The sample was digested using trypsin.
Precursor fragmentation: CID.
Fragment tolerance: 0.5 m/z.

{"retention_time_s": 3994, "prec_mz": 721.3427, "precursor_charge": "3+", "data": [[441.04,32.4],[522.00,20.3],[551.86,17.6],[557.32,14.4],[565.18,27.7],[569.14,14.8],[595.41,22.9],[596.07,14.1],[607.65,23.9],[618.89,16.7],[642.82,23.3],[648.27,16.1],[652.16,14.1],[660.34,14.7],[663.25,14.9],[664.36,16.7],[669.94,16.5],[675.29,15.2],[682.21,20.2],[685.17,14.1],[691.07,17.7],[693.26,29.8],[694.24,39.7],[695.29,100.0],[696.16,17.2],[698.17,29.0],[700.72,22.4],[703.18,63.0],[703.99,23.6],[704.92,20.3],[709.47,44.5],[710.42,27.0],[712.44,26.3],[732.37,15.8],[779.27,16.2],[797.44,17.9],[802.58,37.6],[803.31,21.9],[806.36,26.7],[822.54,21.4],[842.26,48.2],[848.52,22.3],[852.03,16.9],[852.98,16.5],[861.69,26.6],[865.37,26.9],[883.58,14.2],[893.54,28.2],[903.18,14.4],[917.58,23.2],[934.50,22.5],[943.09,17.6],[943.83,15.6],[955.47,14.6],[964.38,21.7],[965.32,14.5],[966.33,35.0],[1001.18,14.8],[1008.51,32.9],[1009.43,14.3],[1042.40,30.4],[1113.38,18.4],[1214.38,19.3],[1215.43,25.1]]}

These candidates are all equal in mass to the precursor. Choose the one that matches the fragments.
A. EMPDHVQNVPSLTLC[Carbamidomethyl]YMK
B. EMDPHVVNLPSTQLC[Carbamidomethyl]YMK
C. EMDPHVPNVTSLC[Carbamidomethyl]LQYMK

Candidate C: EMDPHVPNVTSLC[Carbamidomethyl]LQYMK. The counts of b and y ions that match are 7 for A, 8 for B and 15 for C.

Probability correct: 0.99
Assignments: 441.04 (y3+); 569.14 (y4+); 682.21 (y5+); 842.26 (y6+); 955.47 (y7+); 1042.40 (y8+); 806.36 (b7+); 797.44 (b14++); 1008.51 (b17++)